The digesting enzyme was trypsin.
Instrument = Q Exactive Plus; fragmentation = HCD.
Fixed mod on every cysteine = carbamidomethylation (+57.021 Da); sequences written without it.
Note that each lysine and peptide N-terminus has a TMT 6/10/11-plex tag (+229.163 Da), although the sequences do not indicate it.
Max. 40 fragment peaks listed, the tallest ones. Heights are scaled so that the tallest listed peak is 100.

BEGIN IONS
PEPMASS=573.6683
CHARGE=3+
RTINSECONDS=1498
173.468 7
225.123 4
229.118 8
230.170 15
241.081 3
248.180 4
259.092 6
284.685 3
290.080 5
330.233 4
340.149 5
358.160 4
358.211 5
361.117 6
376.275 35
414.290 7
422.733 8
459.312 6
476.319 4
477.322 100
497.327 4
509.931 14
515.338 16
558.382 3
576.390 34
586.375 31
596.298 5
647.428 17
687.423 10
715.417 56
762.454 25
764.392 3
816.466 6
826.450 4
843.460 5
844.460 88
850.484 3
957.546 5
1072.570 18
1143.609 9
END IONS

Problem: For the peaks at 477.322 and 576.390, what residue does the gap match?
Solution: For a gap of 99.068, the match is valine (V), with residue mass 99.068.

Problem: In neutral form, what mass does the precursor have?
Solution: Computed: 1717.983 Da. Method: (m/z − 1.00728) × 3.

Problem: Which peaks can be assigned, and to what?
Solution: y1 = 376.275; y2 = 477.322; y3 = 576.390; y4 = 647.428; y5 = 762.454; b2 = 414.290; b3 = 515.338; b4 = 586.375; b5 = 715.417; b6 = 844.460; b7 = 957.546; b8 = 1072.570; b9 = 1143.609; y2-H2O = 459.312; y3-H2O = 558.382; b3-H2O = 497.327; b6-H2O = 826.450; a5 = 687.423; a6 = 816.466; int(LD) = 229.118; int(EE-H2O) = 241.081; int(EE) = 259.092; int(ELD-H2O) = 340.149; int(ELD) = 358.160; whole tag = 230.170

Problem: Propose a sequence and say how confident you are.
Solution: ALTAEELDAVTK
Assignment confidence: almost certain

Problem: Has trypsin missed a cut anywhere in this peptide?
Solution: Count: 0.

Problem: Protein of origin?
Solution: Putative dynein intermediate chain protein (CTHT_0056990, G0SCF1, Chaetomium thermophilum), residues 213 to 224.